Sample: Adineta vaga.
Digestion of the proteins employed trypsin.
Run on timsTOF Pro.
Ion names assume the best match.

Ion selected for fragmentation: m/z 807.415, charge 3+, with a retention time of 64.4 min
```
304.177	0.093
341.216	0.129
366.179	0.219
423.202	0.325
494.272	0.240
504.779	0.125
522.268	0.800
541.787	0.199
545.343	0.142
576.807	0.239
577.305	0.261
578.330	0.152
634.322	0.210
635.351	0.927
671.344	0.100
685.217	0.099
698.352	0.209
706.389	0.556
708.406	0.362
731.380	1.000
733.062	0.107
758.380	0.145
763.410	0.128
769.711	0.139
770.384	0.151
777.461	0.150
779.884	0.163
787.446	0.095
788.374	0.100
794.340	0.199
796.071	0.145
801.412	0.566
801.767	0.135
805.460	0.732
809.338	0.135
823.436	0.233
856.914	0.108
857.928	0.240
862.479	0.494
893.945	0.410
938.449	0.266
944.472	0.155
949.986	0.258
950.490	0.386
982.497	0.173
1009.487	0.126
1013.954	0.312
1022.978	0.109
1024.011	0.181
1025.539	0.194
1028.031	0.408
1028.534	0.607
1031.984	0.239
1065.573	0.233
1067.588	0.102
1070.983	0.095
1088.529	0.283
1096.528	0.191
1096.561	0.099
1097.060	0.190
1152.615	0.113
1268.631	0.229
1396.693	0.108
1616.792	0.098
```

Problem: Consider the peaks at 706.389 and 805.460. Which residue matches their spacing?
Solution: The residue mass of valine (V) is 99.068, which matches the gap of 99.071.

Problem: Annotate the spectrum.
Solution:
* 731.380 = y20^3+
* 635.351 = b6
* 522.268 = b5
* 805.460 = b8
* 1028.534 = y19^2+ isotope
* 801.412 = prec-18^3+
* 706.389 = b7
* 862.479 = b9
* 1028.031 = y19^2+
* 950.490 = y17^2+ isotope
* 708.406 = y5
* 423.202 = b4
* 938.449 = b18^2+
* 577.305 = b12^2+
* 949.986 = y17^2+
* 494.272 = a5
* 857.928 = y15^2+
* 576.807 = y9^2+
* 823.436 = y6
* 1065.573 = y8
* 1268.631 = b13
* 366.179 = b3
* 634.322 = y10^2+
* 698.352 = y12^2+
* 541.787 = b11^2+
* 1025.539 = b10
* 1097.060 = y20^2+ isotope
* 779.884 = y13^2+
* 777.461 = a8
* 545.343 = y4
* 341.216 = int GVLA
* 504.779 = y7^2+
* 1152.615 = y9
* 1022.978 = b19-17^2+
* 856.914 = b17^2+
* 1096.561 = y20^2+
* 787.446 = b8-18

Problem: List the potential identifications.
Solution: LDHGVLAVGYGADSGK(cam)DYWLVK
Confidence in the match: highly likely